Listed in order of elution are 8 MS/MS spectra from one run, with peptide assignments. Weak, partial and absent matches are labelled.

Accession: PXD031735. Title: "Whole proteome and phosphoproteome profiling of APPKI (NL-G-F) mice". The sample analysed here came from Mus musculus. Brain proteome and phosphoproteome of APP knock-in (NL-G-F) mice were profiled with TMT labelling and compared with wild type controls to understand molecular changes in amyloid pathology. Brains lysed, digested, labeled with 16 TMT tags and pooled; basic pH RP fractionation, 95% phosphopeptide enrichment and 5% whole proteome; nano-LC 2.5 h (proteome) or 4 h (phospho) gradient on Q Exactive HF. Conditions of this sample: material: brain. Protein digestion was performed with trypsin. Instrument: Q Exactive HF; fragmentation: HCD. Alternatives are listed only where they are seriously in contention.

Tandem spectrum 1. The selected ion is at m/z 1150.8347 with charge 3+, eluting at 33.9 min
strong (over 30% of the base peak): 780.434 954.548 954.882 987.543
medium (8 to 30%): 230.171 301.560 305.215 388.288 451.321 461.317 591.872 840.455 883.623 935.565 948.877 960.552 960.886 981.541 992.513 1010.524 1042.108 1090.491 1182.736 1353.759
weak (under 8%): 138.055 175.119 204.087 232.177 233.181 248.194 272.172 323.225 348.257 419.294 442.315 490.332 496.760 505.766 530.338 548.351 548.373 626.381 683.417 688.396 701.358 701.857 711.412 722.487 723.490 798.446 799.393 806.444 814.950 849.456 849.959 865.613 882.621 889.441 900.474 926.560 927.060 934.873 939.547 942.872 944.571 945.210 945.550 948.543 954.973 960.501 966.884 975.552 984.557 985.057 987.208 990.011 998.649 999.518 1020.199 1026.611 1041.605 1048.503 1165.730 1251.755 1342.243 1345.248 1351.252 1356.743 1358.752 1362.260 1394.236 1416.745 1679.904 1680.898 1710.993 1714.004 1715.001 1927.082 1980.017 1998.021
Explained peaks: 780.434 [b4-18], 305.215 [whole tag], 461.317 [b1], 711.412 [b3], 683.417 [a3], 530.338 [b2-18], 849.456 [y7-98], 798.446 [b4], 175.119 [y1], 548.351 [b2]
Top candidate: (tmtpro)-RSYSPSM(ox)LDY(ph)DTENLNSEEIYS(ph)SLR via the M+1 peak
Assignment confidence: less likely, 10%
Other contenders: (tmtpro)-RSYSPSM(ox)LDY(ph)DTENLNSEEIYSS(ph)LR via the M+1 peak, less likely, 5%; (tmtpro)-RSYSPSM(ox)LDY(ph)DT(ph)ENLNSEEIYSSLR via the M+1 peak, less likely, 5%; (tmtpro)-RSYSPSM(ox)LDY(ph)DTENLNS(ph)EEIYSSLR via the M+1 peak, less likely, 5%
Too few site-determining ions to place the modification firmly.
Neutral mass: 3449.482 Da (M+1 peak)

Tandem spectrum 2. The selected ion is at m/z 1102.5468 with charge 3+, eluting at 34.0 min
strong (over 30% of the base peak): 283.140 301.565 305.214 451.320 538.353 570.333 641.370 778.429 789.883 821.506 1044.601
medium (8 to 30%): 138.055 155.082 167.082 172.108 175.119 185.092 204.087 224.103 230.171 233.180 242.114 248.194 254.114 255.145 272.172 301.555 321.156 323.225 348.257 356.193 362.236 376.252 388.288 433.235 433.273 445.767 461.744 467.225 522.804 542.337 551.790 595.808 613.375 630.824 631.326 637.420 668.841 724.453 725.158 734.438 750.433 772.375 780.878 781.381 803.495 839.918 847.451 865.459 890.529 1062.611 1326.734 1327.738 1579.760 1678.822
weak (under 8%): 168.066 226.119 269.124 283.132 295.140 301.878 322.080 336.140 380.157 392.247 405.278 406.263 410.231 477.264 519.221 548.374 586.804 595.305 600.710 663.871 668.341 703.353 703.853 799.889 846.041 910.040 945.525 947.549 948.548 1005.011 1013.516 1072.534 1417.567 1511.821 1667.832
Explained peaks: 538.353 [y2], 821.506 [y5], 451.320 [y1], 283.140 [internal PGQ], 570.333 [b3], 778.429 [b5], 641.370 [b4], 1044.601 [y8-18], 789.883 [b15-98^2], 305.214 [whole tag], 890.529 [y6-18], 637.420 [y3], 445.767 [y6-18^2], 433.273 [b2], 750.433 [a5], 224.103 [internal SGP-18], 542.337 [a3], 167.082 [internal PS-18], 467.225 [internal PSPGQ], 1062.611 [y8], 155.082 [internal GP], 185.092 [internal PS], 551.790 [b9-98^2], 631.326 [b11-98^2 isotope], 847.451 [b6-18], 1327.738 [y11-18 isotope], 433.235 [b6^2], 630.824 [b11-98^2], 522.804 [y8-18^2], 595.808 [b10-98^2 isotope], 242.114 [internal SGP], 724.453 [y4], 865.459 [b6], 613.375 [a4], 461.744 [b7^2], 362.236 [b1], 803.495 [y5-18], 1326.734 [y11-18], 595.305 [b10-98^2], 663.871 [y11-18^2], 948.548 [y7-18 isotope], 1072.534 [b21-98^2], 226.119 [internal QP], 405.278 [a2], 947.549 [y7-18]
Top candidate: (tmtpro)-GAHAHSGPT(ph)SAGSSSVPSPGQPGSPSVSK(tmtpro) via the M+2 peak
Assignment confidence: about even, 55%
Other contenders: (tmtpro)-GAHAHSGPTSAGSSSVPSPGQPGS(ph)PSVSK(tmtpro) via the M+2 peak, less likely, 35%; (tmtpro)-GAHAHSGPTS(ph)AGSSSVPSPGQPGSPSVSK(tmtpro) via the M+2 peak, less likely, 5%
Too few site-determining ions to place the modification firmly.
Taxon: Mus musculus
Neutral mass: 3304.619 Da (M+2 peak)

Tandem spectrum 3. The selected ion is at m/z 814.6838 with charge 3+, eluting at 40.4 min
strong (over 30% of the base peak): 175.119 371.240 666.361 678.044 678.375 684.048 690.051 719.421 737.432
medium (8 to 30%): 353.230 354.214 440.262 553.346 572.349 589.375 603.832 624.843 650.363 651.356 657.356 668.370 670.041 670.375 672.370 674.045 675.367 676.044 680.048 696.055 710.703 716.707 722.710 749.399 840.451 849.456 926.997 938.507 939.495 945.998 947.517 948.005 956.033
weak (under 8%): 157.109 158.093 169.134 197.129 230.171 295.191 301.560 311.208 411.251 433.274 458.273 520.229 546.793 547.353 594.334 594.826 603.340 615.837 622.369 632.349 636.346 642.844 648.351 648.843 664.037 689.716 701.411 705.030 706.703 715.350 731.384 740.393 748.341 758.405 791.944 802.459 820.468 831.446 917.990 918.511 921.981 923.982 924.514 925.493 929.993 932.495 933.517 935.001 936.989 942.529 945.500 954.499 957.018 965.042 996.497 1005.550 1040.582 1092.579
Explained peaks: 175.119 [y1], 371.240 [y3], 440.262 [y4-98], 553.346 [y5-98], 589.375 [b2], 624.843 [b8-98^2], 354.214 [y3-17], 572.349 [b2-17], 353.230 [y3-18], 157.109 [y1-18], 158.093 [y1-17], 433.274 [b1], 295.191 [b2^2], 1005.550 [b6-98], 1092.579 [b7-98], 715.350 [b9-98^2], 520.229 [y4-18], 918.511 [b5-98], 546.793 [b7-98^2]
Top candidate: (tmtpro)-QRPYS(ph)SSRT(ph)PS(ph)IS(ph)PVR
Assignment confidence: less likely, 25%
Other contenders: (tmtpro)-QRPYSSS(ph)RT(ph)PS(ph)IS(ph)PVR, less likely, 20%; (tmtpro)-QRPYSS(ph)SRT(ph)PS(ph)IS(ph)PVR, less likely, 15%
Too few site-determining ions to place the modification firmly.
Neutral mass: 2441.030 Da

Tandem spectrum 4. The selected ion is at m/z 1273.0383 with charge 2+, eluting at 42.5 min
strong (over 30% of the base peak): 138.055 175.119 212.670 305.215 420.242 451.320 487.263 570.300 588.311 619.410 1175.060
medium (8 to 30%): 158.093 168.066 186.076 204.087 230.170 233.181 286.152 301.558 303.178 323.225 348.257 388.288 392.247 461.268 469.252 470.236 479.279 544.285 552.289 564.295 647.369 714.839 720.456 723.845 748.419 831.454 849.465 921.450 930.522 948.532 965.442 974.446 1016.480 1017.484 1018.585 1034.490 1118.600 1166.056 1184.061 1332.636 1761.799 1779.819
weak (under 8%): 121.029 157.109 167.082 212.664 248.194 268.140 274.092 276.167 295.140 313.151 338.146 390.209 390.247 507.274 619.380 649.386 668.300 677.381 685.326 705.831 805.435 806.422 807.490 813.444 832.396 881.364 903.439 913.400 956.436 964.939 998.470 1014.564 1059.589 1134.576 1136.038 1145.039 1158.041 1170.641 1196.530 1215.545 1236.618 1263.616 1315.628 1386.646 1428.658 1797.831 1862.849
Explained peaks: 487.263 [y4], 570.300 [y5-98], 420.242 [b1], 175.119 [y1], 305.215 [whole tag], 921.450 [b6], 392.247 [a1], 1017.484 [y9-98 isotope], 1016.480 [y9-98], 479.279 [a2], 469.252 [y4-18], 1332.636 [b10-98], 470.236 [y4-17], 158.093 [y1-17], 286.152 [y2-17], 564.295 [b3], 303.178 [y2], 806.422 [b5], 390.209 [y3], 685.326 [y6-98], 649.386 [a4], 903.439 [b6-18], 313.151 [internal PSQ], 677.381 [b4], 157.109 [y1-18], 832.396 [y7-98], 295.140 [internal PSQ-18], 1134.576 [b8], 507.274 [b2], 1263.616 [b9]
Top candidate: (tmtpro)-DSGLEDGRES(ph)PSFDT(ph)PSQR via the M+1 peak
Assignment confidence: highly likely, 95%
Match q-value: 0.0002
Taxon: Mus musculus
Neutral mass: 2544.062 Da (M+1 peak)
Order not shown by the fragments: G7-R8, S10-T15

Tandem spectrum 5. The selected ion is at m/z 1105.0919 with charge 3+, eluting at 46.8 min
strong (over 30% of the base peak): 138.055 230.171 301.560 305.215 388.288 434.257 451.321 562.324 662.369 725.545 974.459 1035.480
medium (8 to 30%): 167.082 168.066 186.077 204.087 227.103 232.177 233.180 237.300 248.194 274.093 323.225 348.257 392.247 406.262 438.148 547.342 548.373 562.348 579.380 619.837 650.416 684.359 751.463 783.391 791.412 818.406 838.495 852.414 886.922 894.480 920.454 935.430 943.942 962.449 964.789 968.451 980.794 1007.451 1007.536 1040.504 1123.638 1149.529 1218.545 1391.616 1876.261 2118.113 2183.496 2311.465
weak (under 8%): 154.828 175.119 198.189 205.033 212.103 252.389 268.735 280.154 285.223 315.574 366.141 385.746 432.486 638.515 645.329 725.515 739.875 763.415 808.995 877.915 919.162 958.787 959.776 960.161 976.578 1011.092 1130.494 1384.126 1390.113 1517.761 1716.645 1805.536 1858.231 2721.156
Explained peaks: 451.321 [y1], 662.369 [b3], 434.257 [b1], 1035.480 [b6], 305.215 [whole tag], 562.324 [y7^2], 791.412 [b4], 650.416 [y3], 920.454 [b5], 579.380 [y2], 406.262 [a1], 1149.529 [b7], 684.359 [y9^2], 547.342 [b2], 1218.545 [b8-98], 783.391 [y11-98^2], 562.348 [y2-17], 751.463 [y4], 1123.638 [y7], 619.837 [y8^2], 838.495 [y5], 763.415 [a4], 739.875 [y10-18^2]
Top candidate: (tmtpro)-ELDEEDNS(ph)S(ph)S(ph)S(ph)EEDRESTAQK(tmtpro)
Assignment confidence: almost certain, 98%
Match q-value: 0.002
Taxon: Mus musculus
Neutral mass: 3312.254 Da
Order not shown by the fragments: S8-E12, R15-E16

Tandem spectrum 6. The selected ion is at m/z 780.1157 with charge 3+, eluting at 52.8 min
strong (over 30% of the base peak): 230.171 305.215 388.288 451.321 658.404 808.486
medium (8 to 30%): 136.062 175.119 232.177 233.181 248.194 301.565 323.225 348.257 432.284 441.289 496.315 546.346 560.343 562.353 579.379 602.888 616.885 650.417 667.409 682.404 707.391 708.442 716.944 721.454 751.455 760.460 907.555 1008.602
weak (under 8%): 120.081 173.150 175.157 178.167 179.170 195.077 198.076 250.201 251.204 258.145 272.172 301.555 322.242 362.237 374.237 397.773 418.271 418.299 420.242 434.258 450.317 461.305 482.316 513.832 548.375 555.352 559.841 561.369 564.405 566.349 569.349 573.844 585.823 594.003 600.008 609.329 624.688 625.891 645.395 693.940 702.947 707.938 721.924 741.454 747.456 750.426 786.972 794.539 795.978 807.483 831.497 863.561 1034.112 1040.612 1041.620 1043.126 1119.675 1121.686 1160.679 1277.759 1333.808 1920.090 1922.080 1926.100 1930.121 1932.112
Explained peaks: 451.321 [y1], 305.215 [whole tag], 808.486 [y5], 650.417 [y3], 560.343 [b5-98^2], 667.409 [b7-98^2], 579.379 [y2], 721.454 [y4], 616.885 [b6-98^2], 562.353 [y2-17], 907.555 [y6], 496.315 [b4-98^2], 1008.602 [y7], 716.944 [b8-98^2], 432.284 [b3-98^2], 760.460 [b9-98^2], 707.391 [b7-18^2], 1121.686 [y8], 362.237 [b1], 561.369 [y2-18], 794.539 [b2], 747.456 [precursor-98^3], 1333.808 [b7-98], 795.978 [b10-98^2], 863.561 [b3-98], 258.145 [internal VSA], 397.773 [b2^2], 609.329 [b5^2], 831.497 [b11-98^2], 1119.675 [b5-98]
Top candidate: (tmtpro)-GK(tmtpro)S(ph)QQLTVSAAQK(tmtpro)
Assignment confidence: almost certain, 99%
Taxon: Mus musculus
Neutral mass: 2337.325 Da
Order not shown by the fragments: S3-Q5

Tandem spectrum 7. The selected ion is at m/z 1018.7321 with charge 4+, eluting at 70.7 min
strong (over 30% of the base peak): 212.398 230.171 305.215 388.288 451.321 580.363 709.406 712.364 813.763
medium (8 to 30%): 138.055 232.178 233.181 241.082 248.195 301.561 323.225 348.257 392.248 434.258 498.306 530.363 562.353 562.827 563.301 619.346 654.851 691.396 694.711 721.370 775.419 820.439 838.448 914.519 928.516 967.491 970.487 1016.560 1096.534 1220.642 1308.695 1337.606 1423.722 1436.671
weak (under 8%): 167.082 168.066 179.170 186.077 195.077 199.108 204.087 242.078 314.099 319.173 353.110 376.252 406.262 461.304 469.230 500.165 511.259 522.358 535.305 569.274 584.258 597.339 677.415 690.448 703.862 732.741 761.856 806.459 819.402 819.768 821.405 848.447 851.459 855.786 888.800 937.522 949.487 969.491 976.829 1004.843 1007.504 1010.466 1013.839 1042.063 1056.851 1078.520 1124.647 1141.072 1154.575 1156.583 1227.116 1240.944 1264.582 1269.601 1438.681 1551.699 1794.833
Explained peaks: 451.321 [y1], 305.215 [whole tag], 580.363 [y2], 709.406 [y3], 712.364 [b7-98^2], 434.258 [b1], 838.448 [y4], 1337.606 [y9-98], 691.396 [y3-18], 530.363 [internal K(tmtpro)P], 654.851 [b6-98^2], 1423.722 [b7-98], 562.353 [y2-18], 928.516 [b8-98^2], 1096.534 [y6], 1436.671 [y10-98], 967.491 [y5], 563.301 [b2], 562.827 [b4^2], 498.306 [b3^2], 820.439 [y4-18], 1308.695 [b6-98], 1078.520 [y6-18], 949.487 [y5-18], 1551.699 [y11-98], 535.305 [a2], 597.339 [b5-98^2], 584.258 [internal PEIED], 469.230 [internal PEIE], 406.262 [a1], 1124.647 [b4], 1010.466 [y15-98^2]
Top candidate: (tmtpro)-EEK(tmtpro)ES(ph)DDK(tmtpro)PEIEDVGS(ph)DEEEEEK(tmtpro) via the M+1 peak
Assignment confidence: almost certain, 99%
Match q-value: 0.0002
Taxon: Mus musculus
Neutral mass: 4070.899 Da (M+1 peak)
Order not shown by the fragments: S5-D17

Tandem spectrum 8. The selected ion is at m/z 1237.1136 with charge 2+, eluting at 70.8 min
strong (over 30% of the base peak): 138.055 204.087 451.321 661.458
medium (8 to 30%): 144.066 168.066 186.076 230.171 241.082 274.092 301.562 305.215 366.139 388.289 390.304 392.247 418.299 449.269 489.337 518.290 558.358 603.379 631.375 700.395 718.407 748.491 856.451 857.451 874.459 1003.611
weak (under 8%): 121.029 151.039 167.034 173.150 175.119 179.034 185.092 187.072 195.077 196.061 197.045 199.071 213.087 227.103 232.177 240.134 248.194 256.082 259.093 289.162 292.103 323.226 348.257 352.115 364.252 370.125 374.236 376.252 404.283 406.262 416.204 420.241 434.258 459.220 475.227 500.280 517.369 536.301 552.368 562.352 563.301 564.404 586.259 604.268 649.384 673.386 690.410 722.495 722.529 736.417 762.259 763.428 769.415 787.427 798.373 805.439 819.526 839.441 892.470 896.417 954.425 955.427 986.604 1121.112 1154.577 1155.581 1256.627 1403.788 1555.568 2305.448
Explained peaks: 451.321 [y1], 661.458 [y3], 305.215 [whole tag], 518.290 [b3-18], 718.407 [b5-18], 748.491 [y4], 1003.611 [y7], 392.247 [b1], 631.375 [b4-18], 449.269 [b2], 892.470 [b7-98], 649.384 [b4], 736.417 [b5], 819.526 [y5], 364.252 [a1], 536.301 [b3], 564.404 [y2], 805.439 [b6-18]
Top candidate: (tmtpro)-SGSLSSS(ph)PSNT(ph)PSASPLK(tmtpro) via the M+1 peak
Assignment confidence: about even, 40%
Other contenders: (tmtpro)-SGSLSS(ph)SPSNT(ph)PSASPLK(tmtpro) via the M+1 peak, less likely, 30%; (tmtpro)-SGSLS(ph)SSPSNT(ph)PSASPLK(tmtpro) via the M+1 peak, less likely, 5%
Too few site-determining ions to place the modification firmly.
Neutral mass: 2472.213 Da (M+1 peak)